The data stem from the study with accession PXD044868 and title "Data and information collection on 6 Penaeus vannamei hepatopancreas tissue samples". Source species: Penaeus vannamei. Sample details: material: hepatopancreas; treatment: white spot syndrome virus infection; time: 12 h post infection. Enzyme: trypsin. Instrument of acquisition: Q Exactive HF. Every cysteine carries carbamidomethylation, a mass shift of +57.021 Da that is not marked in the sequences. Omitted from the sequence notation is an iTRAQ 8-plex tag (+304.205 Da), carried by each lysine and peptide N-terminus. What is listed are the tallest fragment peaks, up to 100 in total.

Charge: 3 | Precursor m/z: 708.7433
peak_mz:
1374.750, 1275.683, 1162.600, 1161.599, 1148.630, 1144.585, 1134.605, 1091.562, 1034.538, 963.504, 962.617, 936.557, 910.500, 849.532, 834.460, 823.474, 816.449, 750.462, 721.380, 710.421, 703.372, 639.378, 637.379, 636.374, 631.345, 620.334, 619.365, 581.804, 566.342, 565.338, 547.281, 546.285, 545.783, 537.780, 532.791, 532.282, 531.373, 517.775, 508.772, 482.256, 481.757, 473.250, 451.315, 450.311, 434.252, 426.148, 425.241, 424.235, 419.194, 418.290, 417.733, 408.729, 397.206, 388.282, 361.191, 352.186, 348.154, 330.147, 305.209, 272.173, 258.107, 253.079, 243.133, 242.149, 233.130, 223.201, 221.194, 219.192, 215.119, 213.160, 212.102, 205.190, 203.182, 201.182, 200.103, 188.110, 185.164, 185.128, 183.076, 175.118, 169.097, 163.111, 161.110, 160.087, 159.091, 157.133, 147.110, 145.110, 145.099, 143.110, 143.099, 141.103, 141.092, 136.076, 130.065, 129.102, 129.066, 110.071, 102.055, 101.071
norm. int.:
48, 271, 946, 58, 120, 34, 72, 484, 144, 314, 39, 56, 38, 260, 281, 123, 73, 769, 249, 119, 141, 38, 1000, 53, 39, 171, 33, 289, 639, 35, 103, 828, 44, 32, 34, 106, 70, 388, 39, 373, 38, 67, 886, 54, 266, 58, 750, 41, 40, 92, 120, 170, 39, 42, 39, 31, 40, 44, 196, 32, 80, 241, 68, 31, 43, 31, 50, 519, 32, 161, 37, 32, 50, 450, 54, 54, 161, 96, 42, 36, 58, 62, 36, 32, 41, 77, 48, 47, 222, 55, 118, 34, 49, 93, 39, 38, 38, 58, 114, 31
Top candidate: EWTLEAGALVLADK
Match probability: 99%
Mods: only the fixed ones
Matched intensity: 53%
Backbone bonds with an ion: 13 of 13
Protein: DNA replication licensing factor MCM2 (MCM2, A0A423TT33)
Location: 569-582
Observed mass: 2123.208 Da
Stretches of unproven order: none
Ions assigned:
101.07 → int. AG-CO
102.06 → Imm-E
129.07 → int. AG
157.13 → int. AL-CO
159.09 → Imm-W
185.13 → int. AL
185.16 → int. LV-CO
200.10 → int. AGA
213.16 → int. LV
242.15 → int. GAL
243.13 → int. LE
258.11 → int. EAG
305.21 → whole tag
434.25 → b1
451.32 → y1
566.34 → y2
619.37 → y3-H2O
620.33 → b2
637.38 → y3
703.37 → b3-H2O
721.38 → b3
750.46 → y4
816.45 → b4-H2O
834.46 → b4
849.53 → y5
962.62 → y6
963.50 → b5
1034.54 → b6
1091.56 → b7
1134.61 → a8
1144.59 → b8-H2O
1162.60 → b8
1275.68 → b9
1374.75 → b10